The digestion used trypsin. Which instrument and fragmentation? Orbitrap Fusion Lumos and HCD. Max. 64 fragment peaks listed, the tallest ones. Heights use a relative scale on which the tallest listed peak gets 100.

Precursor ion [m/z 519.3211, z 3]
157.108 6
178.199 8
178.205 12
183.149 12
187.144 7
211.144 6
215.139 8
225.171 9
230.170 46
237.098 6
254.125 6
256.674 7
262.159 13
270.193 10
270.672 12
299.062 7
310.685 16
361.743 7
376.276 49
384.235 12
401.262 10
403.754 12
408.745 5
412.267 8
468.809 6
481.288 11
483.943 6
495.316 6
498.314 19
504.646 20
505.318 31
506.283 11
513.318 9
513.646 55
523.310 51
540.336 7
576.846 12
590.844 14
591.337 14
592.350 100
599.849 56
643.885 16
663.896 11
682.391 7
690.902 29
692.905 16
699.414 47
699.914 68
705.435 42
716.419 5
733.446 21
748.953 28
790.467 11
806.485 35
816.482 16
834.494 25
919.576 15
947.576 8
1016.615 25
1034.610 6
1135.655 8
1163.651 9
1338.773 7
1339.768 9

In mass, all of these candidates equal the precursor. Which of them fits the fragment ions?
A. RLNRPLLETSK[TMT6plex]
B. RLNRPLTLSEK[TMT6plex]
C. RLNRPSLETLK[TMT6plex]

B, sequence RLNRPLTLSEK[TMT6plex]. For the b and y ions, the match counts are 10 for A, 12 for B and 9 for C.

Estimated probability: 0.99
Peak identities:
183.15	internal PL-CO
187.14	internal LT-CO
211.14	internal PL
215.14	internal LT
230.17	intact tag
262.16	b4-NH3^2
270.19	b2
270.67	b4^2
310.69	b5-NH3^2
376.28	y1
384.24	b3
481.29	internal LNRP
505.32	y2
513.32	p-H2O^3
513.65	p-NH3^3
523.31	b4-NH3
540.34	b4
590.84	b10^2
592.35	y3
643.89	y9^2
705.44	y4
733.45	b6-NH3
806.49	y5
834.49	b7-NH3
947.58	b8-NH3
1016.62	y7
1034.61	b9-NH3
1163.65	b10-NH3